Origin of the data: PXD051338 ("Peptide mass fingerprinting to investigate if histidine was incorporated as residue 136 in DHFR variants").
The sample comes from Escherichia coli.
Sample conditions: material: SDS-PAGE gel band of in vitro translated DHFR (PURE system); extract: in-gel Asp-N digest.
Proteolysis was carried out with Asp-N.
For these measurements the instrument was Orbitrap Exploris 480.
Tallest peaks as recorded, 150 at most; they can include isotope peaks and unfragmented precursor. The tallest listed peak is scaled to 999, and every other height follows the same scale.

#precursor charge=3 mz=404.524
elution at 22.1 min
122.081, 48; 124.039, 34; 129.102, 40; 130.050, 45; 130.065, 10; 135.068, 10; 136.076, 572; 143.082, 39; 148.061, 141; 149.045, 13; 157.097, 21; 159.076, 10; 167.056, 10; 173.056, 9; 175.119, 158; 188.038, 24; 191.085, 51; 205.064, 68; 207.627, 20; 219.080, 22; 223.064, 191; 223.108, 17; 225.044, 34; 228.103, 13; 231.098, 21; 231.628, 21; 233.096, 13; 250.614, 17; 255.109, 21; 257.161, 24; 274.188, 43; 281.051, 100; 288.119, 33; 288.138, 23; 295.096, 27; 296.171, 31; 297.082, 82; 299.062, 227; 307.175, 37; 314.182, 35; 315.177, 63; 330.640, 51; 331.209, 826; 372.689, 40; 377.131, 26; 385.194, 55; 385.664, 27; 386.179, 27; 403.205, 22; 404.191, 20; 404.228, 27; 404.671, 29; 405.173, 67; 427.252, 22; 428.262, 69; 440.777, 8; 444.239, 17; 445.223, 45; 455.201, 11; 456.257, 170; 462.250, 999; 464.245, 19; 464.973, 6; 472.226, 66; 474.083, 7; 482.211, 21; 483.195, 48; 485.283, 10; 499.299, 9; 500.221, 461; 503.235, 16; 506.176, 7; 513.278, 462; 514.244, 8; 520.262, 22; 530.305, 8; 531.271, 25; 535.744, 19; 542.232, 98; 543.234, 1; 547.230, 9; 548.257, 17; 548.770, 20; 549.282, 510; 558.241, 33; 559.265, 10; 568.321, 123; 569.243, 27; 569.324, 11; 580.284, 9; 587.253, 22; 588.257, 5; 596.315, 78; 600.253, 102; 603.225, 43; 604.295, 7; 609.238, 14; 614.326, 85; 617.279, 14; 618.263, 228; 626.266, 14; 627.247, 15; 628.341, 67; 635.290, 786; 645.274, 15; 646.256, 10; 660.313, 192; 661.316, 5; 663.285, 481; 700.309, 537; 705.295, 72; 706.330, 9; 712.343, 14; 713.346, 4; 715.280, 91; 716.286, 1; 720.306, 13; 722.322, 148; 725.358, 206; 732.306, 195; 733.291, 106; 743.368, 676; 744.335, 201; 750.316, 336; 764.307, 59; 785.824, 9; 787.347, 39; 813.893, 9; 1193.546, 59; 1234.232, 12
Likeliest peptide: DGRGNYSMGVR
Assignment confidence: 0.99
Other possibilities: none close
Chemical formula: C48H78N18O17S
Calculated monoisotopic mass: 1210.5513 Da
Explained intensity: 52%
Bond coverage: 9 of 10
From protein: Large ribosomal subunit protein uL5 (rplE, P62401)
Precursor neutral mass: 1210.550 Da
Peptide ends: one end was not made by the enzyme
Residues the ladder does not order: R3-G4
Peak annotations: 129.102 is int. GV-CO, 136.076 is imm Y, 157.097 is int. GV, 173.056 is b2, 175.119 is y1, 191.085 is int. SM-CO, 219.080 is int. SM, 231.628 is y4^2, 250.614 is b5^2, 257.161 is y2-NH3, 274.188 is y2, 288.138 is int. MGV, 314.182 is y3-NH3, 331.209 is y3, 385.194 is int. GRGN, 386.179 is b4, 444.239 is y4-H2O, 445.223 is y4-NH3, 462.250 is y4, 472.226 is a5, 482.211 is b5-H2O, 483.195 is b5-NH3, 500.221 is b5, 520.262 is y9^2, 531.271 is y5-H2O, 548.770 is y10^2, 549.282 is y5, 635.290 is a6, 645.274 is b6-H2O, 646.256 is b6-NH3, 663.285 is b6, 712.343 is y6, 713.346 is y6 iso1, 722.322 is a7, 732.306 is b7-H2O, 733.291 is b7-NH3, 750.316 is b7